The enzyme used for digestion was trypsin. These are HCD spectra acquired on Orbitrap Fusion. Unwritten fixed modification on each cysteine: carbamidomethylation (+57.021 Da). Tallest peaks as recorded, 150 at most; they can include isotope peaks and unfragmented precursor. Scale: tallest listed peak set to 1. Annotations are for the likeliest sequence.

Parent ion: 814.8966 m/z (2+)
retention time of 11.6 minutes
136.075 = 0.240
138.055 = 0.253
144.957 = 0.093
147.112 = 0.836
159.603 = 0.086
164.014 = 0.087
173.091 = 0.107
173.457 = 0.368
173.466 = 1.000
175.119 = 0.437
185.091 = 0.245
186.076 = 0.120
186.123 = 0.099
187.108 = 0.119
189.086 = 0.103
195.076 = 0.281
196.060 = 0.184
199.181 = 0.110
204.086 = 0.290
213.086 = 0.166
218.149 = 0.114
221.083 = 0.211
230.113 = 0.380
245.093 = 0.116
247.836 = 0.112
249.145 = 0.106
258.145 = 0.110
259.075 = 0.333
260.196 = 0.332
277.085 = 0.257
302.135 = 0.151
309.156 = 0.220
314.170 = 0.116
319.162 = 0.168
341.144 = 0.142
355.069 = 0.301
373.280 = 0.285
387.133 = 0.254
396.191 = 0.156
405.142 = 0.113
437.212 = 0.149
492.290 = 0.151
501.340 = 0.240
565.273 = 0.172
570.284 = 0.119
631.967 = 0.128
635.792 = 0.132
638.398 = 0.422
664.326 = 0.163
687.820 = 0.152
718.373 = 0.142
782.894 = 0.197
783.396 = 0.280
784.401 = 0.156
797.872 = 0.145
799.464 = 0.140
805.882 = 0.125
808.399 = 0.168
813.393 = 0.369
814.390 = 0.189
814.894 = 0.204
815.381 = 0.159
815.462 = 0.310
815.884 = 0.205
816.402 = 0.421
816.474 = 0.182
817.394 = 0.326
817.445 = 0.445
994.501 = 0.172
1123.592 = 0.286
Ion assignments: y1 (147.112), y2 (260.196), y3 (373.280), y4 (501.340), y5 (638.398), y9 (1123.592), b2 (277.085), b3 (405.142), b2-CH4SO (213.086), b2-H2O (259.075), b3-CH4SO (341.144), b3-H2O (387.133), parent-CH4SO++ (782.894), parent-H2O++ (805.882), parent++ (814.894), int HQLI (492.290), parent-CH4SO++ isotope (783.396)
Rank 1: EM[Oxidation]QTNSFHHQLIK
Certainty: 99%
Modifications: oxidation on M2
Elemental formula: C70H109N21O22S
Precursor error: +0.6 ppm
Share of listed intensity explained: 30%
Order not fixed by the main ion series: E1-M2, N5-H8